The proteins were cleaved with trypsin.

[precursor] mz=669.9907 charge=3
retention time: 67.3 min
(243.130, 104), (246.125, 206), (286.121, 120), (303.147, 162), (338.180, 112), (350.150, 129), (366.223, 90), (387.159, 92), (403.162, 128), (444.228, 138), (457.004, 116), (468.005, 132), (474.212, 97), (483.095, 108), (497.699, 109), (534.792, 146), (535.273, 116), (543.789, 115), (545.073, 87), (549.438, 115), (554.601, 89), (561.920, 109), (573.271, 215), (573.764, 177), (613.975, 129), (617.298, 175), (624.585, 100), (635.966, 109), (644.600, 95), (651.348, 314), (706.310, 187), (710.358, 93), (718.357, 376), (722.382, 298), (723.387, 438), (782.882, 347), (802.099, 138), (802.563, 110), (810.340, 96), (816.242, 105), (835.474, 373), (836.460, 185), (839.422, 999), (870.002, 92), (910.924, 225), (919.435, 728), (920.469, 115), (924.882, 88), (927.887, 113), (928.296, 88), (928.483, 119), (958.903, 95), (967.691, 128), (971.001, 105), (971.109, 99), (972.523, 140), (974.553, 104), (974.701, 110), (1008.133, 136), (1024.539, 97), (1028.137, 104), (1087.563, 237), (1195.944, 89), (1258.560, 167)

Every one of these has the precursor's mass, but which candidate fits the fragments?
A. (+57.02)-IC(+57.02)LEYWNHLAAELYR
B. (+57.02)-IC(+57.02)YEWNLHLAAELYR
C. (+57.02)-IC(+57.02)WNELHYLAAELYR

Result: A, (+57.02)-IC(+57.02)LEYWNHLAAELYR. Matches (b and y ions) = 12 for A, 7 for B and 6 for C.

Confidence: 0.90
Fragment annotation: y13++ at 839.422; y14++ at 919.435; y11++ at 718.357; y7 at 835.474; y12++ at 782.882; y5 at 651.348; y6 at 722.382; y14-NH3++ at 910.924; b4 at 573.271; a2 at 303.147; y9-H2O++ at 534.792; y8 at 972.523; b3 at 444.228; internal YW at 350.150; internal C(+57.02)LE at 403.162; y9-NH3++ at 535.273; y9++ at 543.789; y2 at 338.180